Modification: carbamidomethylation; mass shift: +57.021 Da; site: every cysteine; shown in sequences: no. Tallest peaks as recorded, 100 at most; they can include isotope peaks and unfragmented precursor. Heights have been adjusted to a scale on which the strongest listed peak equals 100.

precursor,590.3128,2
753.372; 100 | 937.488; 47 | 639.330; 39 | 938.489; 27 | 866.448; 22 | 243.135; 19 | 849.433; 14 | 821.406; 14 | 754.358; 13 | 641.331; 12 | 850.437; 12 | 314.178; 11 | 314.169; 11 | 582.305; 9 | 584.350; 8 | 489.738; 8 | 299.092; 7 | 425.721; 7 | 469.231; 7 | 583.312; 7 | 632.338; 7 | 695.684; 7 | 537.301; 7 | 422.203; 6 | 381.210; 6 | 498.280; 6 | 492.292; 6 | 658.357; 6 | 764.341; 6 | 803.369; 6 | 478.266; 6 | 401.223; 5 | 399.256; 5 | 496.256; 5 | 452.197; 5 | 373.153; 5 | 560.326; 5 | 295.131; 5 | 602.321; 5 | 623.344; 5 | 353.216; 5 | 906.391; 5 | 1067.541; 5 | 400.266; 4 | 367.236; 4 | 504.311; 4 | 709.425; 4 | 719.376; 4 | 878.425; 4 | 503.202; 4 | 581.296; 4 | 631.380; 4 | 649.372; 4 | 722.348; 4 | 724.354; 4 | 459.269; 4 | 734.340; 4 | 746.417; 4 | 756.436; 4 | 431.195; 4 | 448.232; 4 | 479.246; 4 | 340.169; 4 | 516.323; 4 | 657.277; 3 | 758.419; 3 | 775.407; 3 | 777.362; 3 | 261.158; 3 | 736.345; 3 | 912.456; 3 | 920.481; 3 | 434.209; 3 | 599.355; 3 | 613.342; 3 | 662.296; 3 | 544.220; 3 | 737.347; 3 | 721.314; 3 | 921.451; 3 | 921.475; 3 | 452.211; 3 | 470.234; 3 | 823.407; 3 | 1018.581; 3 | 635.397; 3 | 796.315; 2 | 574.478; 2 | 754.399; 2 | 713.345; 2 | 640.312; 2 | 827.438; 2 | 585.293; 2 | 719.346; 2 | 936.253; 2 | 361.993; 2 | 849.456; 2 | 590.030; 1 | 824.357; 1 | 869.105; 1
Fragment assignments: 243.135 -> b2, 314.169 -> b3, 452.197 -> y3-NH3, 469.231 -> y3, 470.234 -> y3 isotope, 581.296 -> b6-NH3, 582.305 -> y4, 583.312 -> y4 isotope, 639.330 -> y5, 736.345 -> y6-NH3, 737.347 -> y6-NH3 isotope, 753.372 -> y6, 849.433 -> y7-NH3, 850.437 -> y7-NH3 isotope, 866.448 -> y7, 920.481 -> y8-NH3, 937.488 -> y8, 938.489 -> y8 isotope
Sequence: LEAINGLYMR (99%)
Modified residues: none | Share of listed intensity explained: 48% | Backbone bonds with an ion: 6 of 9 | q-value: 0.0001 | Species: Brucella abortus | Measured neutral mass: 1178.611 Da

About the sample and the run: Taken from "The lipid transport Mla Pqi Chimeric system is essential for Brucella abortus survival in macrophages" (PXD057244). The sample comes from Brucella abortus. Experimental condition: material: cell lysate; extract: Strep-tag affinity pull-down of MpcA (MagStrep XT beads). The protease here was trypsin. Mass spectrometer: timsTOF Pro.